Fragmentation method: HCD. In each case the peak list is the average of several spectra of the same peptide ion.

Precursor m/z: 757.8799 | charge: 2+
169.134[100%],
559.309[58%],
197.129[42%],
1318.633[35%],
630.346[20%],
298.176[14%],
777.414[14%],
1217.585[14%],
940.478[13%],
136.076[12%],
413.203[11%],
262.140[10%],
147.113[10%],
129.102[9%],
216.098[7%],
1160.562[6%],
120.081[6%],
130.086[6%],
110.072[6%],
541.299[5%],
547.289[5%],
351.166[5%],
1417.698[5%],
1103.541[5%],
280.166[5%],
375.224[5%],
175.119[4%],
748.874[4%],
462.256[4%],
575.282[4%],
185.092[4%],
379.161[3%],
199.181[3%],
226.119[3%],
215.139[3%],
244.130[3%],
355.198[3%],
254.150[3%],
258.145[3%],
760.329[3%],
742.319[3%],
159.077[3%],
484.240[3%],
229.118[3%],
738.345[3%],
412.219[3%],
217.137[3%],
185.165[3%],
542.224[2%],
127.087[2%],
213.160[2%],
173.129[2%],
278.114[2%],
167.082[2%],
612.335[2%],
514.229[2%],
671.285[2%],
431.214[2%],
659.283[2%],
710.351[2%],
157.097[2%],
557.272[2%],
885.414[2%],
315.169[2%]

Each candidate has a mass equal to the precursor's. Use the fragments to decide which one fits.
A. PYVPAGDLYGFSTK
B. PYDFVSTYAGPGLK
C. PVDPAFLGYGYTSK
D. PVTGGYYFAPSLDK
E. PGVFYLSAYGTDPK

D, PVTGGYYFAPSLDK. Matches among the b and y ions: 2 for A, 2 for B, 4 for C, 20 for D and 3 for E.

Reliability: firm
Annotated peaks: immonium F = 120.081, y1-H2O = 129.102, y1-NH3 = 130.086, immonium Y = 136.076, y1 = 147.113, internal-PS-CO = 157.097, internal-TG = 159.077, internal-PS-H2O = 167.082, a2 = 169.134, internal-PS = 185.092, b2 = 197.129, internal-TGG = 216.098, internal-LD = 229.118, y2-H2O = 244.130, internal-VTG = 258.145, y2 = 262.140, internal-GGY = 278.114, b3-H2O = 280.166, b3 = 298.176, internal-VTGG = 315.169, b4 = 355.198, y3 = 375.224, internal-TGGY = 379.161, b5 = 412.219, internal-PSLD = 413.203, y4 = 462.256, y5-H2O = 541.299, a6 = 547.289, b6-H2O = 557.272, y5 = 559.309, b6 = 575.282, y6-H2O = 612.335, y6 = 630.346, a7 = 710.351, b7 = 738.345, prec-H2O²⁺ = 748.874, y7 = 777.414, b8 = 885.414, y8 = 940.478, y9 = 1103.541, y10 = 1160.562, y11 = 1217.585, y12 = 1318.633, y13 = 1417.698